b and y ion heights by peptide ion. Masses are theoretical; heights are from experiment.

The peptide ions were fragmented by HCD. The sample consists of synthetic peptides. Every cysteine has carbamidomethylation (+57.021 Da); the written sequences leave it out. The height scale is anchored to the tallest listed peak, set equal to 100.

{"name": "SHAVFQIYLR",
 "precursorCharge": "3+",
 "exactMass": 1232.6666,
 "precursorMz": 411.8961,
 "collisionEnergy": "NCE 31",
 "msms": [[175.119,44,"y1"],[225.098,44,"b2"],[271.640,4,"b5++"],[288.203,31,"y2"],[296.135,84,"b3"],[395.204,68,"b4"],[451.266,100,"y3"],[542.272,30,"b5"],[564.350,57,"y4"],[670.331,15,"b6"],[692.409,5,"y5"]]}

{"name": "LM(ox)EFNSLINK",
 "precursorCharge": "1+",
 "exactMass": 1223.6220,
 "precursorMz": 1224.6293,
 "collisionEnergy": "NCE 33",
 "msms": [[261.127,61,"b2"],[261.156,62,"y2"],[374.240,63,"y3"],[390.169,97,"b3"],[487.324,76,"y4"],[537.238,54,"b4"],[574.356,100,"y5"],[651.281,30,"b5"],[688.399,61,"y6"],[738.313,70,"b6"],[835.467,60,"y7"],[851.397,37,"b7"],[964.481,54,"b8"]]}

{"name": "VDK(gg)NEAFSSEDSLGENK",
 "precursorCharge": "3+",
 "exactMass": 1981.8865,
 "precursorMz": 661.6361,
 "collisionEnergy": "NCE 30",
 "msms": [[147.113,11,"y1"],[215.103,17,"b2"],[261.156,52,"y2"],[324.172,1,"y6++"],[350.667,6,"b5++"],[386.185,13,"b6++"],[390.198,11,"y3"],[447.220,92,"y4"],[457.241,13,"b3"],[459.719,6,"b7++"],[489.722,3,"y9++"],[503.235,4,"b8++"],[533.238,3,"y10++"],[560.304,32,"y5"],[571.283,8,"b4"],[606.773,2,"y11++"],[647.336,58,"y6"],[700.326,27,"b5"],[762.363,100,"y7"],[771.363,63,"b6"],[884.903,5,"y15++"],[891.405,48,"y8"],[918.432,25,"b7"],[942.416,4,"y16++"],[978.437,64,"y9"],[1005.464,6,"b8"],[1065.469,74,"y10"],[1092.496,3,"b9"],[1212.538,17,"y11"],[1283.575,2,"y12"]]}